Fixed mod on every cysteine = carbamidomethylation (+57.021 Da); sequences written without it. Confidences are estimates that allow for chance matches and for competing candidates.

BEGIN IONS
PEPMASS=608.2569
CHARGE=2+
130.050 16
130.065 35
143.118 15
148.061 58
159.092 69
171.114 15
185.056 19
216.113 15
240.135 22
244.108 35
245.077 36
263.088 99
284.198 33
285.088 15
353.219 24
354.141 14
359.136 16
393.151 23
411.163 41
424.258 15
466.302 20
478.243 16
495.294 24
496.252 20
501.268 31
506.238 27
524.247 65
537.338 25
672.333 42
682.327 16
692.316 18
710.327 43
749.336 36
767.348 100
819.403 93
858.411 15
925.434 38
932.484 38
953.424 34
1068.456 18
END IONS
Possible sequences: {"ESHGLWGWDE": "very high"}
Modifications: none
Elemental formula: C55H70N14O18
Monoisotopic mass: 1214.4993 Da
Cleavages seen: 7 of 9
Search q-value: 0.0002
Precursor neutral mass: 1214.499 Da
Ion assignments: y1-H2O+ at 130.05, internal GL-CO at 143.12, y1+ at 148.06, Imm-W at 159.09, internal GL at 171.11, internal WG-CO at 216.11, internal WG at 244.11, y2-H2O+ at 245.08, y2+ at 263.09, b3+ at 354.14, internal GWD at 359.14, b4-H2O+ at 393.15, b4+ at 411.16, a5+ at 496.25, b5-H2O+ at 506.24, b5+ at 524.25, a6+ at 682.33, b6-H2O+ at 692.32, b6+ at 710.33, b7-H2O+ at 749.34, b7+ at 767.35, a8+ at 925.43, b8+ at 953.42, b9+ at 1068.46

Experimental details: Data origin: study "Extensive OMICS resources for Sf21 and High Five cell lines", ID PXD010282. Species in the dataset: Spodoptera frugiperda and Trichoplusia ni. Sample details: strain: High Five; material: cells; extract: tryptic peptides, high pH reversed-phase prefractionated; method: MaxQuant Andromeda peak list, HCD FTMS. The sample was digested using trypsin. The peak lists were processed by MaxQuant, which moves fragments of known charge to their 1+ m/z.